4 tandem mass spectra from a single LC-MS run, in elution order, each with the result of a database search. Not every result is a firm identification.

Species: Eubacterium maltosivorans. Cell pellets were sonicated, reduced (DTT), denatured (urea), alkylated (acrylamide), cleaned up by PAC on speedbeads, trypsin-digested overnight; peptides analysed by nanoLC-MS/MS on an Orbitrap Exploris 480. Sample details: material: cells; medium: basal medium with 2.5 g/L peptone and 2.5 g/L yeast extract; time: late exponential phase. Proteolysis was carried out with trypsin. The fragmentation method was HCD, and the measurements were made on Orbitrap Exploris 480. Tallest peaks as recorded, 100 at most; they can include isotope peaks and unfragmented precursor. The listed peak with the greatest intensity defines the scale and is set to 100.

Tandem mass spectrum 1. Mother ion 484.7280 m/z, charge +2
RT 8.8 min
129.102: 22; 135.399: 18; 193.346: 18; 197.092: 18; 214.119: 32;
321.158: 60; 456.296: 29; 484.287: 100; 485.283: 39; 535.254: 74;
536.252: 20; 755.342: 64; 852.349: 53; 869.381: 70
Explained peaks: y2 = 321.16; y4 = 535.25; y6 = 755.34; y7 = 869.38; b2 = 214.12; y1-H2O = 129.10; y7-NH3 = 852.35; b2-NH3 = 197.09; y4 iso1 = 536.25
Candidate: VNGYDVC[+71.0371]K
How sure: 0.75

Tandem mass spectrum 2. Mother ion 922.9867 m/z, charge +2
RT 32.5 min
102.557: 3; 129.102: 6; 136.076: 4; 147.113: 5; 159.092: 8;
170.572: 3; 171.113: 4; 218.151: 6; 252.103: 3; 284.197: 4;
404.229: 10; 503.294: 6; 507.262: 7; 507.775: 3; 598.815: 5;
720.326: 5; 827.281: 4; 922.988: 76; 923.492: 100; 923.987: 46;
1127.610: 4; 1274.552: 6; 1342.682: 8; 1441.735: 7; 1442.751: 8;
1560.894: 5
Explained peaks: y1 = 147.11; y2 = 218.15; y3 = 404.23; y4 = 503.29; b9++ = 507.26; b12 = 1342.68; b13 = 1441.74; y1-H2O = 129.10; b11-NH3++ = 598.82; precursor++ = 922.99; internal LG = 171.11; internal VAL = 284.20; W immonium = 159.09; precursor++ iso1 = 923.49; precursor++ iso2 = 923.99
Candidate: C[+71.0371]RELGVNVALSEVWAK
How sure: 0.35

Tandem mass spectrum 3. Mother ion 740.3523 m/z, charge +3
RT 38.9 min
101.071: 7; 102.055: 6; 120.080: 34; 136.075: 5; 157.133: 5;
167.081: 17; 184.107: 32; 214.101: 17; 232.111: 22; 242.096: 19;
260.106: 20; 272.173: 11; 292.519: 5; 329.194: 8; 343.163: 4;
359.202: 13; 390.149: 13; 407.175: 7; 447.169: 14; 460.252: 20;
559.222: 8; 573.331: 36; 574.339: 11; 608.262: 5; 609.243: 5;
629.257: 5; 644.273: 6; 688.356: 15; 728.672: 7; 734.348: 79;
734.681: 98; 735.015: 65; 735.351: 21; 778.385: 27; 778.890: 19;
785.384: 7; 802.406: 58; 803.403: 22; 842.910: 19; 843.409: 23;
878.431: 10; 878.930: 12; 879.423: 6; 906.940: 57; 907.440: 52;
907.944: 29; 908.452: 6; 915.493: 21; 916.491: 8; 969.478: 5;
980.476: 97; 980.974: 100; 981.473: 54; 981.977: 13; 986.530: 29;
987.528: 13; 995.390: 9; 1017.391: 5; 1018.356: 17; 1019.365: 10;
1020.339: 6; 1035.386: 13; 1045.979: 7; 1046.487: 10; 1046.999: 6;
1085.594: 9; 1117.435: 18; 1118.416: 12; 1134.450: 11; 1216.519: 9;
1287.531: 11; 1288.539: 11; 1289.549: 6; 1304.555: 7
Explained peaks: y2 = 272.17; y3 = 359.20; y4 = 460.25; y5 = 573.33; y6 = 688.36; y7 = 802.41; y8 = 915.49; y9 = 986.53; y10 = 1085.59; y14++ = 778.39; y15++ = 842.91; y16++ = 878.43; y17++ = 906.94; y18++ = 980.48; y19++ = 1045.98; b2 = 260.11; b3 = 407.18; b9 = 1035.39; b10 = 1134.45; b12 = 1304.56; y7-NH3 = 785.38; b2-H2O = 242.10; b3-NH3 = 390.15; b4-NH3 = 447.17; b9-NH3 = 1018.36; b10-NH3 = 1117.44; b12-NH3 = 1287.53; a1 = 101.07; a2 = 232.11; precursor-H2O+++ = 734.35; internal IND = 343.16; E immonium = 102.06; F immonium = 120.08; Y immonium = 136.08; y5 iso1 = 574.34; precursor-H2O+++ iso1 = 734.68; precursor-H2O+++ iso2 = 735.02; precursor-H2O+++ iso3 = 735.35; y14++ iso1 = 778.89; y7 iso1 = 803.40; y15++ iso1 = 843.41; y16++ iso1 = 878.93; y17++ iso1 = 907.44; y17++ iso2 = 907.94; y17++ iso3 = 908.45; y8 iso1 = 916.49; y18++ iso1 = 980.97; y18++ iso2 = 981.47; y18++ iso3 = 981.98; y9 iso1 = 987.53; b9-NH3 iso1 = 1019.37; y19++ iso1 = 1046.49; b12-NH3 iso1 = 1288.54; b12-NH3 iso2 = 1289.55
Candidate: QMFGAEGYEVVAINDLTSPR + a sodium ion in place of a proton (+21.982 Da) (site open)
How sure: 0.90
Organism: Eubacterium maltosivorans

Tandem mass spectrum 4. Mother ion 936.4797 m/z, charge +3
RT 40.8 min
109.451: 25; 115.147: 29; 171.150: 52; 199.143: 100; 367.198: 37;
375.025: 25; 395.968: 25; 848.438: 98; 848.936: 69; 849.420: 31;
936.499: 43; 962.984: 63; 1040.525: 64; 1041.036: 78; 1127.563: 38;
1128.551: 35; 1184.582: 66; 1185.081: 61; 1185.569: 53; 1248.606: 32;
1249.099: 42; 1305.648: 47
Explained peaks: y3 = 367.20; y14++ = 848.44; y18++ = 1040.53; y19++ = 1127.56; y20++ = 1184.58; y21++ = 1248.61; b2 = 199.14; a2 = 171.15; y14++ iso1 = 848.94; y20++ iso1 = 1185.08; y21++ iso1 = 1249.10
Candidate: VVLQNC[+71.0371]GVIDPERIEDYLVVDGYK
How sure: 0.40